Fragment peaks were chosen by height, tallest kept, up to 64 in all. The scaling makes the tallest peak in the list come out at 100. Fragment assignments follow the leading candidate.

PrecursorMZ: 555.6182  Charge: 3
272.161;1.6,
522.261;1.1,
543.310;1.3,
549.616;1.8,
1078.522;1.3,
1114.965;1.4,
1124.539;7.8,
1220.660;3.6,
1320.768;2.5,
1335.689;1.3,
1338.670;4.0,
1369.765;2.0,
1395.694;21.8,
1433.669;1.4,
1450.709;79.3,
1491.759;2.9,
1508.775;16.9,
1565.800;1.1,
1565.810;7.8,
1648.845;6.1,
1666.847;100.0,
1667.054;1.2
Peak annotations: 1220.660 [y9], 1335.689 [y10 +D], 1450.709 [y11 +D], 522.261 [b9^2+], 1433.669 [y11-NH3], 549.616 [precursor-H2O^3+]
Assignment: TIDDLEDKLK(hib)C(cam)TK
Posterior probability: 25%
Other candidates: TIDDLEDK(hib)LKC(cam)TK [10%]; other [65%]
The site of the modification is ambiguous.
Neutral mass: 1663.833 Da

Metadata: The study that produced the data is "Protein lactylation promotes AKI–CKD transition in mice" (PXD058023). In terms of species, the sample is from Mus musculus. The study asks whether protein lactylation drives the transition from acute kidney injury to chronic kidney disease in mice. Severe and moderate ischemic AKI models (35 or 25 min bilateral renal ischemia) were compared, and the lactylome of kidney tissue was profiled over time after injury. Sample conditions: material: kidney. Enzymatic digestion was performed using trypsin. Instrument for these spectra: timsTOF Pro. Multiply charged fragments may be listed at their singly charged m/z, since the data were charge-deconvoluted.